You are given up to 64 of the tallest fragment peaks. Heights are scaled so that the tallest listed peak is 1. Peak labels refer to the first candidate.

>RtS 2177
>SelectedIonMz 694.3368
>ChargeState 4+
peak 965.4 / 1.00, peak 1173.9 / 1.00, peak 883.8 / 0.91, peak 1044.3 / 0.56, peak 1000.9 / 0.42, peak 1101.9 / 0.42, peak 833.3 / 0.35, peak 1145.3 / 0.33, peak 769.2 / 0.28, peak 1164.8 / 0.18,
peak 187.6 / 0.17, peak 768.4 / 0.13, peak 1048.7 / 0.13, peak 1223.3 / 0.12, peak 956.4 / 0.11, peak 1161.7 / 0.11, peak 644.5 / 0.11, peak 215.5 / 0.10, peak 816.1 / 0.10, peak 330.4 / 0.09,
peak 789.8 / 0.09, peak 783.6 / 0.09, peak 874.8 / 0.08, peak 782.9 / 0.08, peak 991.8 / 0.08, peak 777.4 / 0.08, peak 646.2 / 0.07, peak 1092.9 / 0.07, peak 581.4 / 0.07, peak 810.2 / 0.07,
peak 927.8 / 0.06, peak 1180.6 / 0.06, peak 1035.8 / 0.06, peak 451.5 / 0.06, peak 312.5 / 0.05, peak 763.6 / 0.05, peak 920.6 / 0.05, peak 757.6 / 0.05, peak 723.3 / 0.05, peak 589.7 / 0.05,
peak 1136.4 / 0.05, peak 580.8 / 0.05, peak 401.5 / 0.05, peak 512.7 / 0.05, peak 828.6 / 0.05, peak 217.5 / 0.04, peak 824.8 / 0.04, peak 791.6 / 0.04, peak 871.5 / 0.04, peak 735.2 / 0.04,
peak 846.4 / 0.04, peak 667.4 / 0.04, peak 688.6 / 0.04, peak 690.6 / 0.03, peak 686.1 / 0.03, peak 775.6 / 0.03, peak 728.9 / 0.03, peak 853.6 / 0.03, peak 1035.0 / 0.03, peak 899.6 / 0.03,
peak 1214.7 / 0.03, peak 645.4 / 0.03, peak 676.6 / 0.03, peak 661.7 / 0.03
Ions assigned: y9++ at 580.8; y12++ at 768.4; y13++ at 833.3; y14++ at 883.8; y15++ at 965.4; y16++ at 1000.9; y17++ at 1044.3; y18++ at 1101.9; y19++ at 1145.3; y20++ at 1173.9; y20+++ at 782.9; y21++ at 1223.3; y21+++ at 816.1; b9+ at 846.4; y16-H2O++ at 991.8; y20-H2O++ at 1164.8; y14-H2O++ or y14-NH3++ at 874.8; y15-H2O++ or y15-NH3++ at 956.4
Leading candidate: ITDVGSDSAYTEFVEHSLTRDYLR, confident
Mods: none
Calculated mass: 2773.3195 Da
Share of listed intensity explained: 67%
Cleavages seen: 11 of 23
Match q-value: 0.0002
Neutral mass: 2773.318 Da
Order taken from the database: I1-D3, F13-E15, H16-R24

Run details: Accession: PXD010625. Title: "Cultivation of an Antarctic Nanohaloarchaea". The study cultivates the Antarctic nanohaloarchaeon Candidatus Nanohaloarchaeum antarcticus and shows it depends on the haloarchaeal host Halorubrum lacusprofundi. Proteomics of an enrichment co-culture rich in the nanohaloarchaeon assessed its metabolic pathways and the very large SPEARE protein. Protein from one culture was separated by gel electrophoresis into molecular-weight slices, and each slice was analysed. Sample details: run type: fraction series; organism: Candidatus Nanohaloarchaeum antarcticus with Halorubrum lacusprofundi (enrichment co-culture); material: cells (whole cell protein extract); extract: SDS-PAGE gel slice, in-gel trypsin digest; fraction: gel slice below 52 kDa. Protease used: trypsin. Instrument used: Orbitrap Fusion Lumos. Low-resolution MS/MS; allow 0.5 m/z on fragment masses.